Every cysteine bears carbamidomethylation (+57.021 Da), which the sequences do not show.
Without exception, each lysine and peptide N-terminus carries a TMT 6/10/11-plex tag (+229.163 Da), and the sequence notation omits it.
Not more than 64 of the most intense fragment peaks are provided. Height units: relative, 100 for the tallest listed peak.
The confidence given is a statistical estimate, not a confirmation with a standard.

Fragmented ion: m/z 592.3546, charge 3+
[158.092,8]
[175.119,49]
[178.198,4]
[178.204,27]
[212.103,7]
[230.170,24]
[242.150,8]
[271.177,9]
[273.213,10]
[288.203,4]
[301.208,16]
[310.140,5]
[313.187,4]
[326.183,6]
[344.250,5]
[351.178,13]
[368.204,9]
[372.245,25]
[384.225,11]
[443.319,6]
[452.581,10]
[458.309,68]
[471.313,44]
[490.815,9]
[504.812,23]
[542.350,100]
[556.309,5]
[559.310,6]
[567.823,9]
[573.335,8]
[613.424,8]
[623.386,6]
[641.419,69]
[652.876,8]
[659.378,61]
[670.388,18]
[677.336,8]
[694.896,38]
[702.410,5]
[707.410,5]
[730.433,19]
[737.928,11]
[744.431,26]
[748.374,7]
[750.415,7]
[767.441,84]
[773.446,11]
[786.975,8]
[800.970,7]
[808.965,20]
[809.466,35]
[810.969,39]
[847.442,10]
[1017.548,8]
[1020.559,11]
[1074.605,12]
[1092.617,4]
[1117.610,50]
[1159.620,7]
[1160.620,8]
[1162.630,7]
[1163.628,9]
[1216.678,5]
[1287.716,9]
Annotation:
- b4, 542.350
- y7, 767.441
- b5, 641.419
- y4, 458.309
- b11^2, 659.378
- y10-NH3, 1117.610
- y1, 175.119
- b3, 471.313
- b12^2, 694.896
- b13^2, 744.431
- b2, 372.245
- whole tag, 230.170
- b8^2, 504.812
- y6, 670.388
- b1, 301.208
- y7^2, 384.225
- y14^2, 737.928
- y9-NH3, 1020.559
- a1, 273.213
- int(PNR), 368.204
- y2-NH3, 271.177
- y12-NH3, 1287.716
- y10^2, 567.823
- int(AVA), 242.150
- int(PNRPPD), 677.336
- y12^2, 652.876
- y5, 573.335
- y1-NH3, 158.092
- a5, 613.424
- int(PN), 212.103
- y7-NH3, 750.415
- b14^2, 800.970
- a3, 443.319
- y10-NH3^2, 559.310
- y11-NH3, 1216.678
- y13^2, 702.410
- y5-NH3, 556.309
- int(PPD), 310.140
- a2, 344.250
- y2, 288.203
Leading candidate: AAVAVPNRPPDAVLR [secure]
Chemical formula: C76[13C]4H136N23[15N]O21
Calculated mass: 1774.0416 Da
Bonds covered: 12 of 14
Taxon: Mus musculus

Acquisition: Species: Mus musculus. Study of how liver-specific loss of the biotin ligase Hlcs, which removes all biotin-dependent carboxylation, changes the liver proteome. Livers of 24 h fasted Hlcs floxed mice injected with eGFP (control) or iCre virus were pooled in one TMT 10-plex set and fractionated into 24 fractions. Sample details: run type: fraction series; material: liver; genotype: Hlcs floxed; time: 24 h fasted; tmt mix: eGFP-injected control and iCre-injected Hlcs liver knockout; fraction: 1. Peptides were generated by digestion with trypsin. Tandem mass spectra were obtained on Orbitrap Fusion Lumos by means of HCD fragmentation.